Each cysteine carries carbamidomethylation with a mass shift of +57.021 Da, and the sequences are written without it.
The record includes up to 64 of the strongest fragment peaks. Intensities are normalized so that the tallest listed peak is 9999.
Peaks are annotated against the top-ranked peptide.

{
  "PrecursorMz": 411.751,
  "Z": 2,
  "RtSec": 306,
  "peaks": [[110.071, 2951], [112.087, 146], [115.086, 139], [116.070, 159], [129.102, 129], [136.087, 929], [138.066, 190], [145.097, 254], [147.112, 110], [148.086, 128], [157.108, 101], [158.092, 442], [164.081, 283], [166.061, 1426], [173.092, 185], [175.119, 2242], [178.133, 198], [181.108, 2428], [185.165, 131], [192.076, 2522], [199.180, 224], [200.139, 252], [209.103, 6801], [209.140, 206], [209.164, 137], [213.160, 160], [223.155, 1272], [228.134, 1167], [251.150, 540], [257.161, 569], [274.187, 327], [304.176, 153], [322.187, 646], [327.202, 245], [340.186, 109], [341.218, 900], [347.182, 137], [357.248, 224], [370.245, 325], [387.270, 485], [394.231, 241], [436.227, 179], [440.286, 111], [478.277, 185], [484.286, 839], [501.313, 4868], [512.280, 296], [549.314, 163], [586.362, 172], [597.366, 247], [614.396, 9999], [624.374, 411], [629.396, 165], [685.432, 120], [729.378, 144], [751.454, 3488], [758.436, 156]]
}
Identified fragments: 614.40 y5; 209.10 b2; 501.31 y4; 751.45 y6; 110.07 imm. H; 181.11 a2; 175.12 y1; 223.16 int HI-CO; 228.13 int IN; 341.22 int INL; 484.29 y4-NH3; 322.19 b3; 257.16 y2-NH3; 251.15 int HI; 387.27 y3; 158.09 y1-NH3; 274.19 y2; 370.25 y3-NH3; 200.14 int IN-CO; 597.37 y5-NH3; 327.20 int NLV; 478.28 int HINL; 436.23 b4; 549.31 b5; 213.16 int LV; 304.18 b3-H2O; 112.09 imm. R-NH3; 185.17 int LV-CO; 440.29 int INLV; 157.11 y1-H2O
Peptide call: AHINLVR, confident
Calculated monoisotopic mass: 821.4872 Da
Backbone bonds with an ion: 6 of 6
Neutral mass: 821.487 Da

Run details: The digesting enzyme was trypsin. Spectra were acquired on Orbitrap Fusion Lumos.